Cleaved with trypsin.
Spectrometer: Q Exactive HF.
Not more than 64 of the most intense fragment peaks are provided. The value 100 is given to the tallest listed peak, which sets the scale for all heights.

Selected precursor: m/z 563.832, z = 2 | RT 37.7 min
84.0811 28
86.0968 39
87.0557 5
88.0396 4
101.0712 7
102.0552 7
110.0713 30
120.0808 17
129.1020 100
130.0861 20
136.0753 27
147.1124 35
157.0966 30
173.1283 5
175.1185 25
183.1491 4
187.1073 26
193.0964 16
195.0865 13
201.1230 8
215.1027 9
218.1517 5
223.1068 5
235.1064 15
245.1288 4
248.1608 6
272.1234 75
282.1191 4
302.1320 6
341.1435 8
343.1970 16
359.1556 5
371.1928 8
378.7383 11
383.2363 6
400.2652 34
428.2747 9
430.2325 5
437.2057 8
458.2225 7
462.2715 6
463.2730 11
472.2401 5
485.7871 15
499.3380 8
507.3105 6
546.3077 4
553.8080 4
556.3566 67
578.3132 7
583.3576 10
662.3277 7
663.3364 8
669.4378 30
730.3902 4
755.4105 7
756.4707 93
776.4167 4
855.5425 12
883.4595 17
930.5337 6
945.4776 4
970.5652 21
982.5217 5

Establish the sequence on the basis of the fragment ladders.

The precursor m/z of 563.832 at charge 2+ translates to a neutral mass of 1125.649 Da.

Take water plus a proton (19.018) as the start and read the y series from the C-terminus:
y1 175.1185: +156.1007 = R
y3 400.2652: +225.1467 = a gap consistent with K + P
y4 499.3380: +99.0728 = V
y5 556.3566: +57.0186 = G
y6 669.4378: +113.0812 = L/I
y7 756.4707: +87.0329 = S
y8 855.5425: +99.0718 = V
y9 970.5652: +115.0227 = D
Last y ion to whole peptide (MH+): 156.09 = a gap consistent with R, or G + V

b ions in order from the N-terminus, measured from a proton (1.007):
b 157.0966: +156.0893 = a gap consistent with R, or G + V
b 272.1234: +115.0268 = D
b 371.1928: +99.0694 = V
b 458.2225: +87.0297 = S

From these steps alone: [156.0893]DVSLGV[225.1467]R. Read L as L or I.

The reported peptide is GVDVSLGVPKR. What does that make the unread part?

156.0893: GV, 156.090 by calculation
225.1467: PK, 225.148 by calculation
Its calculated mass is 1125.651 Da, and the precursor gives 1125.649.

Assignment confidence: 0.99
Peak labels:
129.1020  a(2)
756.4707  y(7)
272.1234  b(3)
556.3566  y(5)
86.0968  imm L/I
400.2652  y(3)
157.0966  b(2)
669.4378  y(6)
84.0811  imm K-NH3
187.1073  VS internal
175.1185  y(1)
970.5652  y(9)
343.1970  a(4)
485.7871  y(9)++
855.5425  y(8)
378.7383  y(7)++
428.2747  y(8)++
215.1027  VD internal
201.1230  SL internal
371.1928  b(4)
499.3380  y(4)
458.2225  b(5)
302.1320  DVS internal
383.2363  y(3)-NH3
173.1283  SL-CO internal
88.0396  imm D